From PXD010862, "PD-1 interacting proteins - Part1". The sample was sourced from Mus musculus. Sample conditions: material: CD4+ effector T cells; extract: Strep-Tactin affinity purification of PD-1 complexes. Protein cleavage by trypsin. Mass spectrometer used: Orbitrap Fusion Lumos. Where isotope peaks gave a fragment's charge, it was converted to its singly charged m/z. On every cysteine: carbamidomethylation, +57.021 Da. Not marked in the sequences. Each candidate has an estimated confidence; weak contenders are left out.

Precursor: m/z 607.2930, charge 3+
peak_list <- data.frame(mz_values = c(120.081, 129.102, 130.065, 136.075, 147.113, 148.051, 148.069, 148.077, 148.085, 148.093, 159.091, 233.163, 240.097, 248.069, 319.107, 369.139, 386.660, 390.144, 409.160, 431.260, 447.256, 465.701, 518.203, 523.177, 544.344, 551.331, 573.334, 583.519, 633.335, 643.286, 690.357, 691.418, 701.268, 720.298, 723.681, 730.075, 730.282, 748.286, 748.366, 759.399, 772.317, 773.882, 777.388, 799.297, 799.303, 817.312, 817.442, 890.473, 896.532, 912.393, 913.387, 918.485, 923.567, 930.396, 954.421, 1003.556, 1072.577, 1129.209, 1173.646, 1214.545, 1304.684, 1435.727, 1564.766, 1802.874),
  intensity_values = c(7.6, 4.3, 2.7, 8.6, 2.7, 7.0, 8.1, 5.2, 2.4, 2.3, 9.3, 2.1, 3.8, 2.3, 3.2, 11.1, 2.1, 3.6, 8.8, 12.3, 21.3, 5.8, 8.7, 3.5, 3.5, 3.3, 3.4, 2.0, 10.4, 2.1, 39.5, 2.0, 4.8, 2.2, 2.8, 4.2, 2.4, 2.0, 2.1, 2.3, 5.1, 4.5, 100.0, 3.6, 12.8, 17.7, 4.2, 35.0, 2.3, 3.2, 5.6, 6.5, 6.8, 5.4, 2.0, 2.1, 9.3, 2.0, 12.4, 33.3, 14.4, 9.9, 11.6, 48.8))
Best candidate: (-17.03)-QQEM(+15.99)MAALTDAIQDKK (fair, 70%); else (-17.03)-QQEMM(+15.99)AALTDAIQDKK (speculative, 20%)
The peaks do not settle the modification site.
Protein's organism: Mus musculus
Peak labels, taking the likeliest candidate:
- y12, 1304.68
- y11, 1173.65
- b3, 369.14
- y8, 918.49
- y1-H2O, 129.10
- y7, 817.44
- b2, 240.10
- y1, 147.11